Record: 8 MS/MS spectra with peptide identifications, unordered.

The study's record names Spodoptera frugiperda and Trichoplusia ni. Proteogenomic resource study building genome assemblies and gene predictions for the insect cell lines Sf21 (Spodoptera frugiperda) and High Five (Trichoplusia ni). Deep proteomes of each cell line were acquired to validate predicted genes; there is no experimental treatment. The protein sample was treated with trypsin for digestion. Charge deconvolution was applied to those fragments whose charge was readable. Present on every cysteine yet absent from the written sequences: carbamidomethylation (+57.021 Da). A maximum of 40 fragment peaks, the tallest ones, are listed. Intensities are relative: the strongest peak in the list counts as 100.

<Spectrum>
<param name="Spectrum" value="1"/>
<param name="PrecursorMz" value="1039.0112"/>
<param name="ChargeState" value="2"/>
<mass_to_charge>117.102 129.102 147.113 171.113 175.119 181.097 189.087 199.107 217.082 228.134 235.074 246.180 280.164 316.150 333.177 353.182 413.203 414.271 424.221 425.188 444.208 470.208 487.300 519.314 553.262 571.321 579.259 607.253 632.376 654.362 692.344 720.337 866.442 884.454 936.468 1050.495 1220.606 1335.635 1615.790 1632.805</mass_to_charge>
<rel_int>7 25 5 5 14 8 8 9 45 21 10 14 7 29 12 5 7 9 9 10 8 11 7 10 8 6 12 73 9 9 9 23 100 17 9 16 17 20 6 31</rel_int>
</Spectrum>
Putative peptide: TDVQPTVN(+0.98)GIDSNTNSSVKV selected as M+1 [0.90]
Neutral mass: 2076.008 Da (M+1 peak)
Assigned peaks:
a2 189.09
b2 217.08
y2 246.18
b3 316.15
int PTVN(+0.98) 413.20
y4-H2O 414.27
b4 444.21
y5 519.31
y10 1050.50
y12 1220.61
y13 1335.64
y16-NH3 1615.79
y16 1632.81

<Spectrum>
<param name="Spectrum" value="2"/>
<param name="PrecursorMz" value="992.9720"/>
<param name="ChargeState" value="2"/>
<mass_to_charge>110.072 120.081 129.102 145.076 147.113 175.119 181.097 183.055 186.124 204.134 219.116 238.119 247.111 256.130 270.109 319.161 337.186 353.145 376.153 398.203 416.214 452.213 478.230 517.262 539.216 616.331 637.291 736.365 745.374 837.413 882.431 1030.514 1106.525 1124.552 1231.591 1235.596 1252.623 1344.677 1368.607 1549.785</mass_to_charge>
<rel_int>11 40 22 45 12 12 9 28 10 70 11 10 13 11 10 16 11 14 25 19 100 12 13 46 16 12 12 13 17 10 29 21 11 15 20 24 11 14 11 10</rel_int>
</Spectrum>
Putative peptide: FDDGPTVQEIHEVTPDGK selected as M+1 [0.99]
Neutral mass: 1983.929 Da (M+1 peak)
Assigned peaks:
immonium H 110.07
immonium F 120.08
y1-H2O 129.10
y1 147.11
y2-H2O 186.12
y2 204.13
int GPT-H2O 238.12
int GPT 256.13
int DGP 270.11
y3 319.16
y4-H2O 398.20
y4 416.21
y5 517.26
y6 616.33
y7 745.37
y8 882.43
y10 1124.55
y11-NH3 1235.60
y11 1252.62
b12 1368.61
y14 1549.79

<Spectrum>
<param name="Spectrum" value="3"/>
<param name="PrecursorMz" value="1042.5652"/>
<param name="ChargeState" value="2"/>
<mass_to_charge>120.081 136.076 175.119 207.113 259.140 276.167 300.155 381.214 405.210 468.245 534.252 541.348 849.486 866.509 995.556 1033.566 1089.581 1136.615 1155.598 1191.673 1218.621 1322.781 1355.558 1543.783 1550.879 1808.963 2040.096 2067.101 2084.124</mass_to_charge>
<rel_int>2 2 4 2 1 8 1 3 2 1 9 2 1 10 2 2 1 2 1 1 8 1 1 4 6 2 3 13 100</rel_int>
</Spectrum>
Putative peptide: RLASLPLDELTLIDEETR [0.90]
Neutral mass: 2083.116 Da
Assigned peaks:
y1 175.12
y2-NH3 259.14
y2 276.17
y3 405.21
y4 534.25
b5 541.35
b8-NH3 849.49
b8 866.51
b9 995.56
prec-H2O 2+ 1033.57
y9 1089.58
b11-H2O 1191.67
y10 1218.62
y13 1543.78
b14 1550.88
b16 1808.96
prec 2084.12

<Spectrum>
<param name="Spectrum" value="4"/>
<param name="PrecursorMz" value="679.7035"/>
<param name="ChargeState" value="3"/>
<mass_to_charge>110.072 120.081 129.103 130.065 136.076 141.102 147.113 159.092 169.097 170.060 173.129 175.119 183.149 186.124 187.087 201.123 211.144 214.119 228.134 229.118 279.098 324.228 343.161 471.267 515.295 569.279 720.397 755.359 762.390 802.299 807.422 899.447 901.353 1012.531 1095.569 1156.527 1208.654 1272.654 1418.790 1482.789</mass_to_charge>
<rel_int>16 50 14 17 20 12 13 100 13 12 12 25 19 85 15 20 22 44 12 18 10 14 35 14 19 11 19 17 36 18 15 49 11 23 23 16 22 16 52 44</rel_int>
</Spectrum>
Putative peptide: NVEVLPLLM(+15.99)IHGW(+3.99)PGSVR [0.85] / anything else [0.15]
Neutral mass: 2036.089 Da
Assigned peaks:
immonium H 110.07
immonium W 159.09
y1 175.12
int LP-CO 183.15
a2 186.12
int VE-CO 201.12
int LP 211.14
b2 214.12
int VE 229.12
int LPL 324.23
b3 343.16
int PLLM(+15.99) 471.27
y5 515.30
y7 762.39
y8 899.45
y9 1012.53
y10-CH4SO 1095.57
y11-CH4SO 1208.65
y11 1272.65
y13-CH4SO 1418.79
y13 1482.79

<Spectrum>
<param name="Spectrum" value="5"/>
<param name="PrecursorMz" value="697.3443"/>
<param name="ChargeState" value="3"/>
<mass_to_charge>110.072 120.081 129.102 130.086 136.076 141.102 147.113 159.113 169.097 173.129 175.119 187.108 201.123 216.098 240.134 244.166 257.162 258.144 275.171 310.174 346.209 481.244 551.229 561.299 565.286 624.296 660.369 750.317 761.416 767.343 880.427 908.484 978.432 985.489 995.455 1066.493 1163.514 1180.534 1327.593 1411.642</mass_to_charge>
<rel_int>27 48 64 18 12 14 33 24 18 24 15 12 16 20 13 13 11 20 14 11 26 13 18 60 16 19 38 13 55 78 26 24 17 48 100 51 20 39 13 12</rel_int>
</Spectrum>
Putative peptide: KGGQGHSDLDANFTVSQAQK selected as M+2 [0.99]
Neutral mass: 2089.011 Da (M+2 peak)
Assigned peaks:
immonium H 110.07
immonium F 120.08
y1-H2O 129.10
y1-NH3 130.09
y1 147.11
int VS-CO 159.11
b2-NH3 169.10
int TV-CO 173.13
int VS 187.11
int TV 201.12
int SQ 216.10
y2-H2O 257.16
y2-NH3 258.14
y2 275.17
y3 346.21
y5 561.30
b6 565.29
y6 660.37
b8-NH3 750.32
y7 761.42
b8 767.34
b9 880.43
y8 908.48
b10-NH3 978.43
b10 995.46
b11 1066.49
b12-NH3 1163.51
b12 1180.53
b13 1327.59

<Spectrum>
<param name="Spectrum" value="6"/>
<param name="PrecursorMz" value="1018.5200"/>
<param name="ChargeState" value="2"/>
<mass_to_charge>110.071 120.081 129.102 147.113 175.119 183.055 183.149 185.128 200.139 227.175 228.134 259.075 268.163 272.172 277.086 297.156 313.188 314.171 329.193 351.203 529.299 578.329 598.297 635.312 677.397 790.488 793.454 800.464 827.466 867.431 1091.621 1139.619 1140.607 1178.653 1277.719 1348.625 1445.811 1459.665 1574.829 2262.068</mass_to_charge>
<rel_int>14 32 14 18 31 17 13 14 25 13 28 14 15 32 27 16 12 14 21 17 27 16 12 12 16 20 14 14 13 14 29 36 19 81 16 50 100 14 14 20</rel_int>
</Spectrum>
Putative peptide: LAEM(+15.99)EPAVSGAAVFTSVLAR selected as M+1 [0.90]
Neutral mass: 2035.025 Da (M+1 peak)
Assigned peaks:
immonium F 120.08
y1 175.12
b2 185.13
int PAV 268.16
b3 314.17
y7 793.45
y11 1091.62
y12 1178.65
y13 1277.72
y15 1445.81

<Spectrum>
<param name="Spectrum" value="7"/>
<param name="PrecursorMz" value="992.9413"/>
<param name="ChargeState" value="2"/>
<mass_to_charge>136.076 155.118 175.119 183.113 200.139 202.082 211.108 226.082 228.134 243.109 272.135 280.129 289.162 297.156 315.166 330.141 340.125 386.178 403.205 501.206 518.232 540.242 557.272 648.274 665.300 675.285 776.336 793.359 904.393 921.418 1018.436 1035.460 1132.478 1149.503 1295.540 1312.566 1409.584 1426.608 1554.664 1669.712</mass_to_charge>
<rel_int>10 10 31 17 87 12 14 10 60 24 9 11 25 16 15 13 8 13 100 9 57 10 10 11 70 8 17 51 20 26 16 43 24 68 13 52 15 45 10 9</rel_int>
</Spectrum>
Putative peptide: NLSNQNYNNQQFDNNR selected as M+2 [0.99]
Neutral mass: 1983.868 Da (M+2 peak)
Assigned peaks:
immonium Y 136.08
y1 175.12
a2 200.14
int SN 202.08
b2-NH3 211.11
b2 228.13
int NQ 243.11
y2-NH3 272.14
y2 289.16
b3-H2O 297.16
b3 315.17
int SNQ 330.14
y3-NH3 386.18
y3 403.21
y4-NH3 501.21
y4 518.23
b5-NH3 540.24
b5 557.27
y5-NH3 648.27
y5 665.30
y6-NH3 776.34
y6 793.36
y7-NH3 904.39
y7 921.42
y8-NH3 1018.44
y8 1035.46
y9-NH3 1132.48
y9 1149.50
y10-NH3 1295.54
y10 1312.57
y11-NH3 1409.58
y11 1426.61
y12 1554.66

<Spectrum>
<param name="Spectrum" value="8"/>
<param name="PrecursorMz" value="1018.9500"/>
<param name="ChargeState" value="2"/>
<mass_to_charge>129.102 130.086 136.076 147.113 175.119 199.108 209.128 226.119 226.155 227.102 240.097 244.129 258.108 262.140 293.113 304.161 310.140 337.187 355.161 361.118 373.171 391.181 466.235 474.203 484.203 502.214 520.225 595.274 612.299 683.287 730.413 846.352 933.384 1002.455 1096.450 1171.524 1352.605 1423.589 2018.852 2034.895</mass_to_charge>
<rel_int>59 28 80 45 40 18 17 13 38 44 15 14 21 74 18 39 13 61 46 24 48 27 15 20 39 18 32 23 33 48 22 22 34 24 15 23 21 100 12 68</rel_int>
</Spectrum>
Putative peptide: KPEQEPETYSYYEEDK selected as M+2 [0.90]
Neutral mass: 2035.885 Da (M+2 peak)
Assigned peaks:
y1-H2O 129.10
y1-NH3 130.09
immonium Y 136.08
y1 147.11
int PE-CO 199.11
b2-NH3 209.13
b2 226.16
int PE 227.10
int EQ-H2O 240.10
y2-H2O 244.13
int EQ 258.11
y2 262.14
int YE 293.11
b3-H2O 337.19
int PEQ 355.16
y3-H2O 373.17
y3 391.18
int PEQE 484.20
y4-H2O 502.21
y4 520.23
b10 2+ 595.27
b5 612.30
y5 683.29
y6 846.35
y7 933.38
y8 1096.45
b10-H2O 1171.52
b11 1352.61
y11 1423.59
prec 2034.90